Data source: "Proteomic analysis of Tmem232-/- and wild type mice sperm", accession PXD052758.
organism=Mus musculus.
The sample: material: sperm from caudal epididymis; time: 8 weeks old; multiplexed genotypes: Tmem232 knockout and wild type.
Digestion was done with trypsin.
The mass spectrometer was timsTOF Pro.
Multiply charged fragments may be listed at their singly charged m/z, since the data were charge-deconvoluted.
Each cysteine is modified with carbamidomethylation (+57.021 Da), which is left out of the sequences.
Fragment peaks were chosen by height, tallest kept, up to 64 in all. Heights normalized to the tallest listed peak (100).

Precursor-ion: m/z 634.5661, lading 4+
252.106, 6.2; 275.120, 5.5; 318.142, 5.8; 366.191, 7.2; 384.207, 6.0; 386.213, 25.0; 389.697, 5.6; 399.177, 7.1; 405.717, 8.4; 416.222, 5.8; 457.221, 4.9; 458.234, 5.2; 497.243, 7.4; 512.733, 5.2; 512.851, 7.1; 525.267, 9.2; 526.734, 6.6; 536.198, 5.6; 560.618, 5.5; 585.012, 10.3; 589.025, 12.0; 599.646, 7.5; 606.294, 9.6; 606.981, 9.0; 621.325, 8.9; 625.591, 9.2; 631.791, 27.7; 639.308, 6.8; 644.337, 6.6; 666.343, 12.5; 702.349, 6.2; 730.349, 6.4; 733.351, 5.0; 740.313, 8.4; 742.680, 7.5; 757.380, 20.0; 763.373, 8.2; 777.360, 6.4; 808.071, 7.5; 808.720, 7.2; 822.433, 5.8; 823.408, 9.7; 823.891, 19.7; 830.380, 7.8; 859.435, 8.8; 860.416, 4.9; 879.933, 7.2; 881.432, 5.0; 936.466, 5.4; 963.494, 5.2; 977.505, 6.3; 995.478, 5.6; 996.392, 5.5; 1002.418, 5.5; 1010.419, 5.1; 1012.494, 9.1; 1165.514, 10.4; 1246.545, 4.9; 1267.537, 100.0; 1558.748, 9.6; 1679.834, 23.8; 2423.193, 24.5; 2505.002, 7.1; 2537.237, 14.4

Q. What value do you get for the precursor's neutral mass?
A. 2534.235 Da, obtained as 4 × (m/z − 1.00728).

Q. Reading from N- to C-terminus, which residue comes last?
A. R = arginine.

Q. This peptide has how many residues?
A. The peptide has 21 residues.

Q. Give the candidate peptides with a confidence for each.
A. LHNFHQLSAPKPCFTFSHPNR (very high, 99%)

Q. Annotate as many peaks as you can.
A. 386.213 -> y3+; 399.177 -> HNF internal; 606.294 -> y20++++; 631.791 -> y10++; 740.313 -> PCFTFS internal; 757.380 -> y6+; 808.071 -> y20+++; 823.408 -> y14++; 879.933 -> y15++; 881.432 -> b15-NH3++; 963.494 -> b16++; 977.505 -> b8+; 1012.494 -> y17++; 1165.514 -> y9+; 1558.748 -> y13+